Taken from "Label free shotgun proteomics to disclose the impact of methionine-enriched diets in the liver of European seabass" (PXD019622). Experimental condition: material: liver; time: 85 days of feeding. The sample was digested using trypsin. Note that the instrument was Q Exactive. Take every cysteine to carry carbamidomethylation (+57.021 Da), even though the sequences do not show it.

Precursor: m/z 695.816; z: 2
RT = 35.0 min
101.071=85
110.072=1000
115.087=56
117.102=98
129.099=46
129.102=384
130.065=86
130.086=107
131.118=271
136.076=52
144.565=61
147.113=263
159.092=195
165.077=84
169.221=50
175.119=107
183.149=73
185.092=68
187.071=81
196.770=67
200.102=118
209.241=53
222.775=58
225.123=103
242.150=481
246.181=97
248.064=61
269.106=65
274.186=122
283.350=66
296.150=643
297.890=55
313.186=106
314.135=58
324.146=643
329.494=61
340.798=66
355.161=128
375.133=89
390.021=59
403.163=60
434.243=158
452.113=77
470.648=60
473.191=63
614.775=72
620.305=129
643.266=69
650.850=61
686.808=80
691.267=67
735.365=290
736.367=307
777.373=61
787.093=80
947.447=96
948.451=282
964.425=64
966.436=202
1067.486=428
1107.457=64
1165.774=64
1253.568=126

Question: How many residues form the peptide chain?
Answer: Its length is 12 residues.

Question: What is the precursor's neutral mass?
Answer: The expression (m/z − 1.00728) × 2 evaluates to 1389.617 Da.

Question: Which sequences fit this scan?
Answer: HWTSMQGEGMVK 99%

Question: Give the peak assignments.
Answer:
101.071 → imm(Q)
110.072 → imm(H)
129.102 → y1-H2O
130.086 → y1-NH3
147.113 → y1
159.092 → imm(W)
187.071 → int(GE)
246.181 → y2
296.150 → a2
324.146 → b2
375.133 → int(GEGM)
434.243 → y4
620.305 → y6
643.266 → b5
686.808 → parent-H2O 2+
966.436 → y9
1067.486 → y10
1253.568 → y11

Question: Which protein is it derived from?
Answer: Ferrochelatase (fech, A0A8P4KBL2), residues 131 to 142.

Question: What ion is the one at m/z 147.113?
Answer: At m/z 147.113: y1, corresponding to the last residue (K), charge 1+.

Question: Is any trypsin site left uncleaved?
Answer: Zero missed sites.

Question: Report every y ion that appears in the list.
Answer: y1, y2, y4, y6, y9, y10 and y11.